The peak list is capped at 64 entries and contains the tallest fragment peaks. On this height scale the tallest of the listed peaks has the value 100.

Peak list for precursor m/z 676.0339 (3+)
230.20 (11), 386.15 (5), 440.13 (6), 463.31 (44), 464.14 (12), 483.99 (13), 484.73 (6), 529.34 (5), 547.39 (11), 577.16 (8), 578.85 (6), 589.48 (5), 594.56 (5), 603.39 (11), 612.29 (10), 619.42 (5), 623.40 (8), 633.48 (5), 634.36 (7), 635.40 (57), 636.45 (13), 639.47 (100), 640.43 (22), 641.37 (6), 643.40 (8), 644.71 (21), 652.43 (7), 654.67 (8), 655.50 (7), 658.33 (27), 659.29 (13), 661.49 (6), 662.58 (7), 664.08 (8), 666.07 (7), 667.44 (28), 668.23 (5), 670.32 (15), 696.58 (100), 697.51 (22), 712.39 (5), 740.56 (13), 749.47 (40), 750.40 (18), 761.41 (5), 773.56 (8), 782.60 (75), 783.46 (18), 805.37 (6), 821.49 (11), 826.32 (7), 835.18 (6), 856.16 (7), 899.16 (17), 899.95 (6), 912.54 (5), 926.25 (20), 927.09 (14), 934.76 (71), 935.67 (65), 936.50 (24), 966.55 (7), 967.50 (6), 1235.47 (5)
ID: (tmt)-STESDVK(tmt)ADGDSK(tmt)
Estimated probability: 0.99
Modified residues: a TMT 6/10/11-plex tag on the N-terminus, a TMT 6/10/11-plex tag on K7 and a TMT 6/10/11-plex tag on K13; Elemental formula: C76[13C]12H147N18[15N]3O32; Mass error: -1.8 ppm; Bond coverage: 6 of 12; Protein match: Ribosomal biogenesis protein LAS1L (LAS1L, Q9Y4W2); Species: Homo sapiens; Precursor neutral mass: 2025.080 Da; Stretches of unproven order: S1-E3, V6-K7, A8-D9, G10-D11, S12-K13
Fragment annotation:
463.31 → y2
464.14 → y2 isotope
529.34 → b3-H2O
547.39 → b3
603.39 → b7(2+)
634.36 → b4
635.40 → y4
636.45 → y4 isotope
639.47 → y8(2+)
670.32 → precursor-H2O(3+)
696.58 → b9(2+)
740.56 → y10(2+)
749.47 → b5
773.56 → b11-H2O(2+)
782.60 → b11(2+)
821.49 → y6

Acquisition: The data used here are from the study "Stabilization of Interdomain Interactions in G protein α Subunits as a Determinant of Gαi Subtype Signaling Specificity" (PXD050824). Biological source: Homo sapiens. The protease here was trypsin. Spectra from Orbitrap Fusion, fragmentation method CID. Low-resolution MS/MS; allow 0.5 m/z on fragment masses.